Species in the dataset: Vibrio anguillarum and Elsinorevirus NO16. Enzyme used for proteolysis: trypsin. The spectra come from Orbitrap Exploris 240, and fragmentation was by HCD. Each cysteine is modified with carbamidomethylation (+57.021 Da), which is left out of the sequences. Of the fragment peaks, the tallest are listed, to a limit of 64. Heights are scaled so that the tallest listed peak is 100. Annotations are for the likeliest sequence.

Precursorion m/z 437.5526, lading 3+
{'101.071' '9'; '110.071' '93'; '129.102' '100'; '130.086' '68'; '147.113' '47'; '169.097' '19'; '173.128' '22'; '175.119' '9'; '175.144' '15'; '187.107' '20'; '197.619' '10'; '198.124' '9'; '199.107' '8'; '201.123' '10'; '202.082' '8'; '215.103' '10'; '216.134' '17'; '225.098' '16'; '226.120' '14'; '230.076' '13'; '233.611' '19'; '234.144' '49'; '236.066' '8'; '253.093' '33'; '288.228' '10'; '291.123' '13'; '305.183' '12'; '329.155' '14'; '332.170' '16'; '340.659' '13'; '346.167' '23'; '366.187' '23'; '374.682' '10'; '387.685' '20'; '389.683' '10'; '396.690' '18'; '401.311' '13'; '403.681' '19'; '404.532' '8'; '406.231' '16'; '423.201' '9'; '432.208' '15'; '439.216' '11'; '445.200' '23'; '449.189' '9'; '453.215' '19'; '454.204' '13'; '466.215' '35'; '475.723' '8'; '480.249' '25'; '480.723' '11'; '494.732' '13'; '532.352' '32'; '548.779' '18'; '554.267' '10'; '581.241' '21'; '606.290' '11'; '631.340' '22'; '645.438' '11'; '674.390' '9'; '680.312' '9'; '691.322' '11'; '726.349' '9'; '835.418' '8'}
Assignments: 101.07 (imm Q) | 110.07 (imm H) | 129.10 (y(1)-H2O) | 130.09 (y(1)-NH3) | 147.11 (y(1)) | 187.11 (a(2)) | 215.10 (b(2)) | 216.13 (y(2)-H2O) | 234.14 (y(2)) | 305.18 (y(3)) | 329.16 (internal GRD) | 340.66 (b(6)²⁺) | 366.19 (y(10)³⁺) | 404.53 (y(11)³⁺) | 406.23 (y(4)) | 453.22 (b(8)²⁺) | 466.22 (internal DHGR) | 480.25 (y(9)²⁺) | 494.73 (b(9)-H2O²⁺) | 548.78 (y(10)²⁺) | 606.29 (y(11)²⁺) | 631.34 (y(6)) | 680.31 (b(6))
Suggested sequence: VDHGRDPQTASK - 99%
Calculated mass: 1309.6375 Da | Backbone bonds with an ion: 8 of 11 | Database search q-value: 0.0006 | From protein: Viral coat protein P2 N-terminal domain-containing protein (EAY07_15855, A0AAW4ARE3) | Location: 205-216 | Observed mass: 1309.636 Da | Peptide ends: one end was not made by the enzyme